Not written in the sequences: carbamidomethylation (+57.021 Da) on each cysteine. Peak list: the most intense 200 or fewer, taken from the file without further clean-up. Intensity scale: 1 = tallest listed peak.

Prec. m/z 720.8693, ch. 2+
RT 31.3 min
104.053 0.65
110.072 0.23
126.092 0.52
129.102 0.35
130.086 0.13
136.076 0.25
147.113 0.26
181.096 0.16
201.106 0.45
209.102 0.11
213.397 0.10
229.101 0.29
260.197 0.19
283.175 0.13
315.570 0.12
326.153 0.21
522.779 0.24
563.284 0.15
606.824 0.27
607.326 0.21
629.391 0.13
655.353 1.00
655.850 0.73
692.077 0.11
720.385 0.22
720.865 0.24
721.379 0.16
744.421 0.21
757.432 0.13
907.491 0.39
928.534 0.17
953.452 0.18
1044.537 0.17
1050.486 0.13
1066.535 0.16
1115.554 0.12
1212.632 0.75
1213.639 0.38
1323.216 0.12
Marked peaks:
y1 +K	147.11
y2 +L	260.20
y5 +AK[+42.0106]Q	629.39
y6 +D	744.42
y7 +Y	907.49
y8 +H	1044.54
y8++	522.78
y10 +PA	1212.63
y10++	606.82
y11++ +P	655.35
b2 +MP	229.10
b3 +P	326.15
y1-H2O	129.10
y1-NH3	130.09
a2	201.11
precursor++	720.87
AH internal	209.10
M immonium	104.05
H immonium	110.07
K(ac)-NH3 immonium	126.09
Y immonium	136.08
y10++ iso1	607.33
y11++ iso1	655.85
y10 iso1	1213.64
Potential peptides:
  MPPAHYDAK[+42.0106]QLK (0.99)
Modifications: acetylation on K9
Theoretical neutral mass: 1439.7231 Da
Precursor mass error: +0.6 ppm
Share of listed intensity explained: 79%
Bond coverage: 9 of 11
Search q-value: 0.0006
Organism: Homo sapiens
Precursor neutral mass: 1439.724 Da
Peptide ends: one end was not made by the enzyme
Residues the ladder does not order: A8-Q10

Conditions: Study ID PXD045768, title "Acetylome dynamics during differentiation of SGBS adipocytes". The sample comes from Homo sapiens. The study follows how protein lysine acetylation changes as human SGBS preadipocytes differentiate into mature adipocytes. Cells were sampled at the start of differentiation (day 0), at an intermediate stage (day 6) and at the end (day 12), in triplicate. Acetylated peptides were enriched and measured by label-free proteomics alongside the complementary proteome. Experimental condition: strain: SGBS; material: differentiating adipocytes (cells); treatment: adipogenic differentiation; extract: acetyl-lysine immunoaffinity enriched peptides. The digesting enzyme was trypsin. Instrument of acquisition: Q Exactive HF.